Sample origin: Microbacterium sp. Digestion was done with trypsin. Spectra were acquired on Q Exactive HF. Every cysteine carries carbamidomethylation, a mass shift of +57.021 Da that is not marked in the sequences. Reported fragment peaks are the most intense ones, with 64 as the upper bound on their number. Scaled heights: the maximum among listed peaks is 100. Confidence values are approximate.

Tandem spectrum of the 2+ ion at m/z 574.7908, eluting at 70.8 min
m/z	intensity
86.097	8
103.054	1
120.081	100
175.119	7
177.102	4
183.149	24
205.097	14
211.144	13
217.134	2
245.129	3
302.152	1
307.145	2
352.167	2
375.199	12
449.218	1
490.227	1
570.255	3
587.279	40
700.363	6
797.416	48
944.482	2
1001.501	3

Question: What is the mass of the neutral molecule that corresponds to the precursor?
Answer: From (m/z − 1.00728) × 2 we get 1147.567 Da.

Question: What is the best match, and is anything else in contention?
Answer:
#1 FGFPLPDAER (high, 99%)

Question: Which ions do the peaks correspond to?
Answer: 86.097 = imm(L/I) | 120.081 = imm(F) | 175.119 = y1 | 177.102 = a2 | 183.149 = int PL-CO | 205.097 = b2 | 211.144 = int PL | 217.134 = int FP-CO | 245.129 = int FP | 302.152 = int GFP | 352.167 = b3 | 375.199 = y3 | 449.218 = b4 | 490.227 = y4 | 570.255 = y5-NH3 | 587.279 = y5 | 700.363 = y6 | 797.416 = y7 | 944.482 = y8 | 1001.501 = y9

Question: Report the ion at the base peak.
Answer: Ion imm(F) is the peak at m/z 120.081: the immonium ion of phenylalanine.

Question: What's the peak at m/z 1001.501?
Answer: m/z 1001.501 is assigned as y9, that is, the last 9 residues (GFPLPDAER), charge 1+.